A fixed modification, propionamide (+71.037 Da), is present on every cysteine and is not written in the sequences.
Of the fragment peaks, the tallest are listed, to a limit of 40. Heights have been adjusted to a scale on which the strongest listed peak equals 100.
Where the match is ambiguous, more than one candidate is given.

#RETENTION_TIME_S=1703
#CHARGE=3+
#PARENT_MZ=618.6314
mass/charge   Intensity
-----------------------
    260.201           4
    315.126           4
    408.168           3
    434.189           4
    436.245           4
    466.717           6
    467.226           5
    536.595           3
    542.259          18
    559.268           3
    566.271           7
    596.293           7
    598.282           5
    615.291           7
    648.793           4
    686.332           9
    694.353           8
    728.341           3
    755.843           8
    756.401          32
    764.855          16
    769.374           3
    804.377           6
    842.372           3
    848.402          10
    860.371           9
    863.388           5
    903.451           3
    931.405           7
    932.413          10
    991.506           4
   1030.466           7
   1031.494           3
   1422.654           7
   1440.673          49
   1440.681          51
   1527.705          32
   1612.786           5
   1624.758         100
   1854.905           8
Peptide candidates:
1. ASAPSPNAQVACDHCLK 0.99
Modifications: only the fixed ones
Chemical formula: C76H124N24O26S2
Share of listed intensity explained: 58%
Backbone bonds with an ion: 10 of 16
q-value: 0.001
Measured neutral mass: 1852.872 Da
Assignments: y2 = 260.201, int(PSPNA) = 467.226, y14^3 = 542.259, y10^2 = 615.291, y5 = 686.332, y13-NH3^2 = 755.843, y14-NH3^2 = 804.377, y6-H2O = 842.372, y15^2 = 848.402, y6 = 860.371, y7 = 931.405, y8 = 1030.466, y12-H2O = 1422.654, y12 = 1440.673, y13 = 1527.705, y14 = 1624.758

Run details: Species of origin: Homo sapiens. Sample conditions: material: cerebral cortex; clinical group: chronic traumatic encephalopathy; extract: sarkosyl-insoluble fraction. Enzyme: trypsin. Instrument = timsTOF Pro.